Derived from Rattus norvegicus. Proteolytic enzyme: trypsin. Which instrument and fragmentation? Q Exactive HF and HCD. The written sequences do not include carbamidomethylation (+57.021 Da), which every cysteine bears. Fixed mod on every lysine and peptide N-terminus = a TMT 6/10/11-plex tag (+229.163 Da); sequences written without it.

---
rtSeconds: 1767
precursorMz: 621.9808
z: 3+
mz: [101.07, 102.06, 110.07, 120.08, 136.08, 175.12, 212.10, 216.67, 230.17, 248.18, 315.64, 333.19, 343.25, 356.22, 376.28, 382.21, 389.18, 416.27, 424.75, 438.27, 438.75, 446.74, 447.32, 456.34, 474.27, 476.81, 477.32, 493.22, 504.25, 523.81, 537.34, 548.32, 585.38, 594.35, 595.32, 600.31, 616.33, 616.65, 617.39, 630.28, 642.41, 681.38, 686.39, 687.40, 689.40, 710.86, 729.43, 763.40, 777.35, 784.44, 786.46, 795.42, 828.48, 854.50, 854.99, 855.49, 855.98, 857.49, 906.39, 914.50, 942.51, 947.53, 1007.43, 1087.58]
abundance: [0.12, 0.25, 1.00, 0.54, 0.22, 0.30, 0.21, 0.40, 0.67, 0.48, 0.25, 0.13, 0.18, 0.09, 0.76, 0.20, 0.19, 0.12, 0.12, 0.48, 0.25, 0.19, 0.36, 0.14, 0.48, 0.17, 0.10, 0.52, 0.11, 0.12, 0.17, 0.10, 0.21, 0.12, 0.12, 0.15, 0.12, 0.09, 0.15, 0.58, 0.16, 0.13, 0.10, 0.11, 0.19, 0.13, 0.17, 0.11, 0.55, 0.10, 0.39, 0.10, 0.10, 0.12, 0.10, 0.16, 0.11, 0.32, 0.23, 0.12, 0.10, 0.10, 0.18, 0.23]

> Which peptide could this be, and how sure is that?
1. ILEGSGATEFHCSAR - 0.99

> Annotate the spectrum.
{"102.06": "immonium E", "110.07": "immonium H", "120.08": "immonium F", "175.12": "y(1)", "230.17": "tag ion", "315.64": "y(5)++", "333.19": "y(3)", "343.25": "b(1)", "389.18": "y(6)++", "456.34": "b(2)", "493.22": "y(4)", "585.38": "b(3)", "630.28": "y(5)", "642.41": "b(4)", "729.43": "b(5)", "777.35": "y(6)", "786.46": "b(6)", "857.49": "b(7)", "906.39": "y(7)", "1007.43": "y(8)", "1087.58": "b(9)"}

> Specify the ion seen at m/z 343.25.
Ion: b(1). m/z: 343.25. Corresponds to the first residue (I), charge 1+.